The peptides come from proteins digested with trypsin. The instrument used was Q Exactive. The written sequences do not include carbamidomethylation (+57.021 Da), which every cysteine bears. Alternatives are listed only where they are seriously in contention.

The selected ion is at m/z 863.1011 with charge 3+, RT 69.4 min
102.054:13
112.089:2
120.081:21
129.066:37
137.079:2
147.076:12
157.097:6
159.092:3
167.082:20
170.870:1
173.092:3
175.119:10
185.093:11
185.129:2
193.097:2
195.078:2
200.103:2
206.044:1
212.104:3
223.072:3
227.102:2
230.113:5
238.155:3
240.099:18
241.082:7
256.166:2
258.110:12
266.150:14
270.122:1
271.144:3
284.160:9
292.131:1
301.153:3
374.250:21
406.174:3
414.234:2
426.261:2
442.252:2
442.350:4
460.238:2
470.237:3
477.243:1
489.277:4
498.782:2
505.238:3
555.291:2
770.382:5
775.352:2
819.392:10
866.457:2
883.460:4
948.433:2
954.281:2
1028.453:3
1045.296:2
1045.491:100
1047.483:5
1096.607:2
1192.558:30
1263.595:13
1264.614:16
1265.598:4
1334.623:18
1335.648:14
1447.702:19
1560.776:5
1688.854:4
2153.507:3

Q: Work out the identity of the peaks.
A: 102.05 a_1, 120.08 Imm-F, 129.07 internal AG, 157.10 internal PS-CO, 159.09 Imm-W, 167.08 internal PS-H2O, 173.09 internal TA, 175.12 y_1, 185.09 internal PS, 185.13 internal AL, 200.10 internal AGA, 227.10 internal PE, 230.11 a_2, 240.10 b_2-H2O, 241.08 b_2-NH3, 256.17 internal LAA, 258.11 b_2, 266.15 internal PSV-H2O, 284.16 internal PSV, 301.15 y_5-NH3^2+, 374.25 y_3, 470.24 internal PSVW, 489.28 y_4, 819.39 y_7, 948.43 y_8, 1028.45 y_9-NH3, 1045.49 y_9, 1192.56 y_10, 1263.60 y_11, 1334.62 y_12, 1447.70 y_13, 1560.78 y_14, 1688.85 y_16

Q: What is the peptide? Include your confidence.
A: EQPSVWTAGALLAAFPENSEDKAR
ID confidence: almost certain

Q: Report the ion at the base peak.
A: m/z 1045.491 = y_9; the last 9 residues (PENSEDKAR), charge 1+.

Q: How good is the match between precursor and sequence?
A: Theoretical m/z 863.0978; mass error +3.9 ppm.

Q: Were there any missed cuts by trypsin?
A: 1 missed: after K22.

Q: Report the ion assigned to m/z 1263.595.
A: The peak at m/z 1263.595 belongs to y_11, i.e. the last 11 residues (AFPENSEDKAR), charge 1+.